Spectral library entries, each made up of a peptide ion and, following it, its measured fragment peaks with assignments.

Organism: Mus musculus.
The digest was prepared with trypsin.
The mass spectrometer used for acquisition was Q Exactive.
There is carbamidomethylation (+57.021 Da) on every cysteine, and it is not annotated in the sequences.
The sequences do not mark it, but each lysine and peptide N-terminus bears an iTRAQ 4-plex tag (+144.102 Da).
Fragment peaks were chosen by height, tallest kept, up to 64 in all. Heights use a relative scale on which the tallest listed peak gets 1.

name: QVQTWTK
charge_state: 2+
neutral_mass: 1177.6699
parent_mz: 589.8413
M/Z | Relative intensity | Ion
---: | ---: | ---:
110.071 | 0.23 | 
120.081 | 0.12 | 
136.076 | 0.08 | 
145.108 | 0.84 | intact tag
158.092 | 0.10 | 
162.134 | 0.09 | 
163.118 | 0.08 | 
175.119 | 0.55 | 
218.161 | 0.15 | 
228.182 | 0.13 | 
232.141 | 0.20 | 
245.172 | 0.11 | a1
246.157 | 0.12 | 
248.154 | 0.08 | 
251.150 | 0.11 | 
258.193 | 0.08 | 
273.168 | 0.42 | b1
276.149 | 0.18 | 
286.151 | 0.10 | 
291.215 | 1.00 | y1
301.129 | 0.09 | 
303.177 | 0.10 | 
345.225 | 0.31 | 
347.187 | 0.21 | 
358.220 | 0.10 | 
361.199 | 0.08 | 
372.166 | 0.12 | 
372.236 | 0.12 | b2
392.262 | 0.47 | y2
401.263 | 0.21 | 
402.246 | 0.41 | 
419.273 | 0.29 | 
430.313 | 0.10 | 
438.246 | 0.08 | 
458.309 | 0.16 | 
482.256 | 0.23 | 
500.295 | 0.13 | b3
503.206 | 0.08 | 
507.267 | 0.66 | 
510.250 | 0.33 | 
532.358 | 0.48 | 
557.276 | 0.26 | 
573.337 | 0.15 | 
578.342 | 0.21 | y3
581.328 | 0.10 | p-NH3²⁺
583.335 | 0.10 | b4-H2O
607.285 | 0.10 | 
619.314 | 0.18 | 
647.309 | 0.21 | 
664.304 | 0.08 | 
669.416 | 0.24 | 
679.390 | 0.26 | y4
785.359 | 0.11 | 
790.420 | 0.12 | y5-NH3
807.451 | 0.11 | y5
816.422 | 0.10 | 
832.480 | 0.11 | 
842.379 | 0.12 | 
868.395 | 0.20 | 
903.519 | 0.13 | 
906.520 | 0.14 | y6
969.442 | 0.50 | 
1017.551 | 0.13 | 
1034.574 | 0.35 | 
$$$$
Certainty: very high

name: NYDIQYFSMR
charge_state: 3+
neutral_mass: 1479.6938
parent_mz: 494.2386
M/Z | Relative intensity | Ion
---: | ---: | ---:
101.071 | 0.07 | imm. Q
102.055 | 0.02 | 
104.053 | 0.04 | imm. M
110.071 | 0.04 | 
120.081 | 0.27 | imm. F
129.066 | 0.02 | 
130.065 | 0.02 | 
136.076 | 0.37 | imm. Y
140.032 | 0.07 | 
145.108 | 0.08 | intact tag
158.092 | 0.05 | y1-NH3
159.091 | 0.06 | 
168.027 | 0.03 | 
175.119 | 0.22 | y1
183.149 | 0.03 | 
191.085 | 0.04 | int(SM-CO)
210.041 | 0.06 | 
219.080 | 0.03 | int(SM)
232.141 | 0.02 | 
247.107 | 0.04 | 
255.145 | 0.02 | 
258.193 | 0.03 | 
259.152 | 0.10 | b1
283.144 | 0.06 | int(YF-CO)
289.133 | 0.06 | y2-NH3
291.215 | 0.15 | 
306.159 | 0.05 | y2
311.139 | 0.03 | int(YF)
372.236 | 0.08 | 
374.157 | 0.09 | 
376.165 | 0.04 | y3-NH3
393.191 | 0.20 | y3
394.219 | 0.03 | a2
398.170 | 0.03 | int(YFS)
422.215 | 0.10 | b2
422.254 | 0.04 | 
438.283 | 0.02 | 
439.241 | 0.03 | 
447.256 | 0.02 | 
457.325 | 0.05 | 
467.178 | 0.03 | 
474.268 | 0.03 | 
485.319 | 0.07 | 
523.232 | 0.03 | y4-NH3
535.240 | 0.06 | 
536.299 | 0.02 | 
537.243 | 1.00 | b3
540.259 | 0.29 | y4
543.290 | 0.03 | 
561.300 | 0.04 | 
572.282 | 0.03 | 
614.363 | 0.05 | 
622.331 | 0.03 | a4
643.318 | 0.03 | 
650.327 | 0.15 | b4
667.351 | 0.05 | 
686.298 | 0.02 | y5-NH3
690.339 | 0.06 | 
703.323 | 0.35 | y5
707.356 | 0.02 | 
778.385 | 0.08 | b5
789.404 | 0.02 | 
814.355 | 0.11 | y6-NH3
831.383 | 0.05 | y6
$$$$
Certainty: very high

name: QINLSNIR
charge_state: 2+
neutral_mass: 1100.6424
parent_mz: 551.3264
M/Z | Relative intensity | Ion
---: | ---: | ---:
110.071 | 0.07 | 
120.081 | 0.03 | 
136.076 | 0.03 | 
145.108 | 0.22 | intact tag
158.092 | 0.05 | y1-NH3
162.135 | 0.03 | 
175.119 | 0.24 | y1
200.139 | 0.03 | int(IN-CO)
216.146 | 0.02 | 
228.134 | 0.04 | int(IN)
245.173 | 0.08 | a1
258.193 | 0.02 | 
267.192 | 0.02 | 
271.177 | 0.04 | y2-NH3
273.168 | 0.26 | b1
274.153 | 0.02 | 
288.203 | 0.04 | y2
291.215 | 0.14 | 
292.178 | 0.02 | 
315.166 | 0.03 | int(NLS)
315.215 | 0.04 | 
339.166 | 0.03 | 
348.236 | 0.05 | 
356.192 | 0.02 | 
358.257 | 0.02 | a2
385.219 | 0.04 | y3-NH3
386.252 | 0.11 | b2
404.299 | 0.09 | 
443.683 | 0.04 | 
489.278 | 0.09 | y4
500.295 | 0.12 | b3
519.328 | 0.02 | 
527.328 | 0.04 | 
528.822 | 0.04 | 
541.828 | 0.02 | 
542.329 | 0.03 | p-H2O²⁺
542.816 | 0.24 | p-NH3²⁺
545.341 | 0.05 | 
581.247 | 0.02 | 
585.385 | 0.02 | a4
596.315 | 0.02 | 
602.362 | 0.08 | y5
613.380 | 0.08 | b4
651.310 | 0.02 | 
682.403 | 0.04 | b5-H2O
698.327 | 0.03 | 
699.380 | 0.04 | y6-NH3
700.417 | 0.03 | b5
716.405 | 0.27 | y6
727.371 | 0.03 | 
757.422 | 0.02 | 
796.446 | 0.02 | b6-H2O
797.429 | 0.03 | b6-NH3
810.451 | 0.04 | 
814.455 | 0.07 | b6
828.465 | 0.04 | 
829.489 | 0.46 | y7
843.477 | 0.06 | 
844.455 | 0.05 | 
939.538 | 0.09 | 
940.523 | 0.14 | 
955.558 | 0.03 | 
956.560 | 0.22 | 
957.547 | 1.00 | 
$$$$
Certainty: very high

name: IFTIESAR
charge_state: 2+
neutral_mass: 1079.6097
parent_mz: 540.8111
M/Z | Relative intensity | Ion
---: | ---: | ---:
102.055 | 0.05 | imm. E
110.071 | 0.14 | 
112.087 | 0.07 | imm. R-NH3
120.081 | 0.10 | imm. F
136.076 | 0.07 | 
145.108 | 0.49 | intact tag
145.114 | 0.05 | 
157.108 | 0.06 | y1-H2O
158.092 | 0.12 | y1-NH3
175.119 | 0.68 | y1
229.130 | 0.04 | y2-NH3
230.198 | 0.15 | a1
246.156 | 0.07 | y2
258.193 | 0.24 | b1
261.661 | 0.04 | 
272.172 | 0.10 | 
273.168 | 0.11 | 
291.215 | 0.10 | 
316.161 | 0.07 | y3-NH3
333.188 | 0.20 | y3
344.199 | 0.06 | int(FTI-H2O)
357.262 | 0.09 | 
362.208 | 0.06 | int(FTI)
385.256 | 0.07 | 
405.262 | 0.05 | b2
427.243 | 0.09 | 
445.204 | 0.04 | y4-NH3
446.237 | 0.07 | 
462.232 | 0.08 | y4
462.286 | 0.32 | 
470.346 | 0.07 | 
488.300 | 0.15 | b3-H2O
506.310 | 0.09 | b3
510.321 | 0.20 | 
518.321 | 0.16 | 
522.315 | 0.08 | 
531.332 | 0.16 | 
531.826 | 0.35 | 
567.312 | 0.06 | 
575.316 | 0.13 | y5
593.305 | 0.05 | 
601.384 | 0.04 | b4-H2O
619.396 | 0.04 | b4
653.356 | 0.04 | 
663.381 | 0.08 | 
666.380 | 0.12 | 
676.363 | 0.30 | y6
706.387 | 0.04 | 
708.333 | 0.10 | 
748.437 | 0.05 | b5
762.449 | 0.14 | 
779.467 | 0.19 | 
805.449 | 0.07 | 
822.480 | 0.05 | 
823.431 | 1.00 | y7
834.520 | 0.04 | 
875.534 | 0.22 | 
877.561 | 0.33 | 
905.558 | 0.08 | 
918.540 | 0.12 | 
923.568 | 0.21 | 
935.571 | 0.08 | 
936.514 | 0.84 | 
1057.687 | 0.20 | 
$$$$
Certainty: very high

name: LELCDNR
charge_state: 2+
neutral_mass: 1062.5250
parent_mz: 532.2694
M/Z | Relative intensity | Ion
---: | ---: | ---:
104.053 | 0.03 | 
112.087 | 0.04 | imm. R-NH3
133.043 | 0.04 | imm. C(cam)
133.061 | 0.03 | 
145.108 | 0.23 | intact tag
145.114 | 0.02 | 
157.072 | 0.02 | 
158.092 | 0.08 | y1-NH3
175.119 | 0.24 | y1
188.151 | 0.03 | 
215.139 | 0.02 | int(EL-CO)
230.198 | 0.08 | a1
238.082 | 0.03 | 
243.134 | 0.03 | int(EL)
254.125 | 0.02 | 
255.109 | 0.04 | 
258.193 | 0.12 | b1
260.136 | 0.10 | 
272.135 | 0.22 | y2-NH3
274.121 | 0.02 | int(LC)
276.065 | 0.04 | int(CD)
289.162 | 1.00 | y2
291.214 | 0.12 | 
345.226 | 0.03 | 
359.241 | 0.07 | a2
362.252 | 0.05 | 
370.136 | 0.02 | 
373.220 | 0.09 | 
387.162 | 0.02 | y3-NH3
387.236 | 0.22 | b2
404.188 | 0.03 | y3
449.284 | 0.10 | 
458.309 | 0.03 | 
472.325 | 0.07 | a3
486.305 | 0.06 | 
500.320 | 0.17 | b3
515.332 | 0.02 | 
517.347 | 0.02 | 
523.265 | 0.02 | p-H2O²⁺
523.758 | 0.04 | p-NH3²⁺
530.167 | 0.04 | 
547.191 | 0.04 | y4-NH3
559.333 | 0.03 | 
560.315 | 0.06 | 
564.219 | 0.09 | y4
569.342 | 0.05 | 
577.343 | 0.06 | 
614.363 | 0.02 | 
632.355 | 0.04 | a4
660.278 | 0.02 | y5-NH3
660.350 | 0.05 | b4
677.304 | 0.23 | y5
684.368 | 0.03 | 
690.427 | 0.06 | 
775.378 | 0.21 | b5
788.336 | 0.05 | y6-H2O
789.324 | 0.03 | y6-NH3
803.513 | 0.04 | 
806.346 | 0.41 | y6
828.419 | 0.02 | 
889.423 | 0.03 | b6
902.404 | 0.05 | 
918.541 | 0.09 | 
919.430 | 0.77 | 
$$$$
Certainty: very high